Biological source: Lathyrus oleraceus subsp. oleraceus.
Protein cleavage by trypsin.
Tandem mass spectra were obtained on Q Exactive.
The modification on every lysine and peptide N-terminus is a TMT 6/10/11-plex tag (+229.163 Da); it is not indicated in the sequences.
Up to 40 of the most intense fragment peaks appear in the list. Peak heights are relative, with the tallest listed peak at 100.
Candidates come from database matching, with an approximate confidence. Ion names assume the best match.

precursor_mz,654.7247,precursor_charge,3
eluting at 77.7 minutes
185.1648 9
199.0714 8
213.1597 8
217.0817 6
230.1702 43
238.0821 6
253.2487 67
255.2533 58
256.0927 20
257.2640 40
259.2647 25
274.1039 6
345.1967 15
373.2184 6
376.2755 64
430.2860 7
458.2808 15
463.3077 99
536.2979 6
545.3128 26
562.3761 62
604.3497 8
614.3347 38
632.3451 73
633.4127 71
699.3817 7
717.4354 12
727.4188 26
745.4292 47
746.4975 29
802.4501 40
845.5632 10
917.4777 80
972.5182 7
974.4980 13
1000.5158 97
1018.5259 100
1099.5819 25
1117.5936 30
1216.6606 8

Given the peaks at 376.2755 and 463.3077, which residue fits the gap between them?
That is a gap of 87.0322, so it matches serine (S) (residue mass 87.0320).

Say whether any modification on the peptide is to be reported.
No modification to report.

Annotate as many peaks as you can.
internal VI-CO at 185.1648, internal DT-H2O at 199.0714, internal VI at 213.1597, internal DT at 217.0817, intact tag at 230.1702, internal GDT-H2O at 256.0927, internal GDT at 274.1039, b1 at 345.1967, y1 at 376.2755, a2 at 430.2860, b2 at 458.2808, y2 at 463.3077, b3 at 545.3128, y3 at 562.3761, a4 at 604.3497, b4-H2O at 614.3347, b4 at 632.3451, y4 at 633.4127, a5 at 717.4354, b5-H2O at 727.4188, b5 at 745.4292, y5 at 746.4975, b6 at 802.4501, y6 at 845.5632, b7 at 917.4777, b8-H2O at 1000.5158, b8 at 1018.5259, b9-H2O at 1099.5819, b9 at 1117.5936, b10 at 1216.6606

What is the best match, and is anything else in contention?
DLSSIGDTVVIAVSK, confident

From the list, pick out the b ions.
b1, b2, b3, b4, b5, b6, b7, b8, b9 and b10.

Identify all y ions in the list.
y1, y2, y3, y4, y5 and y6.